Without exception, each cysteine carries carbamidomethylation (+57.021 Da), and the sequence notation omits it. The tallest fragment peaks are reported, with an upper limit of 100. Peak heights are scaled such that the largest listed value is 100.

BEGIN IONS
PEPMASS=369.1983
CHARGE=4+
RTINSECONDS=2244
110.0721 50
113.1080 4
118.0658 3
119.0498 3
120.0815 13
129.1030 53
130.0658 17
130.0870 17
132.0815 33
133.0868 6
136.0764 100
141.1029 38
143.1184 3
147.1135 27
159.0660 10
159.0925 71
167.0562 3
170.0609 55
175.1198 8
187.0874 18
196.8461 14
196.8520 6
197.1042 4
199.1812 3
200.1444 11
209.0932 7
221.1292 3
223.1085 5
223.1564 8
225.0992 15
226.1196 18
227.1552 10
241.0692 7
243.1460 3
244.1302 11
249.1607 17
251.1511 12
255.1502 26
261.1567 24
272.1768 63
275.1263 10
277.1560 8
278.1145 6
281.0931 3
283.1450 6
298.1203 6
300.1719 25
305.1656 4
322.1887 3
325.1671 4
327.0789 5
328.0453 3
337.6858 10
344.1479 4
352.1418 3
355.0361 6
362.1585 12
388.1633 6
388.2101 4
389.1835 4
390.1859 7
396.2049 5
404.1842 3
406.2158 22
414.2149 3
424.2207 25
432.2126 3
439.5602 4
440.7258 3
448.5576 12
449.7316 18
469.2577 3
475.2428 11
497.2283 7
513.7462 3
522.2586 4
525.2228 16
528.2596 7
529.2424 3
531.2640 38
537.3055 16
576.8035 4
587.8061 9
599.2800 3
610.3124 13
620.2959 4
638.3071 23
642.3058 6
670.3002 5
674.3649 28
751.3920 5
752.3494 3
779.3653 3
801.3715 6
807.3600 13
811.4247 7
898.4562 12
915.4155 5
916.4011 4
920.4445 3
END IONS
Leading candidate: LWIYSHHIYNK (0.98)
Modifications: none | Chemical formula: C72H100N18O16 | Mass error: +5.2 ppm | Explained intensity: 60% | Order taken from the database: L1-W2
Ion assignments: imm(H) = 110.07; y1-H2O = 129.10; y1-NH3 = 130.09; imm(Y) = 136.08; y1 = 147.11; imm(W) = 159.09; int(SH-CO) = 197.10; int(HI-CO) = 223.16; int(SH) = 225.10; y2-H2O = 243.15; y2-NH3 = 244.13; int(IY-CO) = 249.16; int(HI) = 251.15; y2 = 261.16; a2 = 272.18; int(HH) = 275.13; int(IY) = 277.16; int(YN) = 278.11; b2 = 300.17; y5^2 = 337.69; int(SHH-H2O) = 344.15; int(SHH) = 362.16; int(YSH) = 388.16; int(HHI) = 388.21; y6^2 = 406.22; int(HIY) = 414.21; y3 = 424.22; y7-H2O^2 = 440.73; y7^2 = 449.73; int(SHHI) = 475.24; y8-H2O^2 = 522.26; int(YSHH) = 525.22; int(HIYN) = 528.26; y8^2 = 531.26; y4 = 537.31; y9^2 = 587.81; y5 = 674.36; y6 = 811.42; y7 = 898.46

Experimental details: The sample under study is from Homo sapiens. Proteins were proteolysed with trypsin. Fragmentation mode: HCD.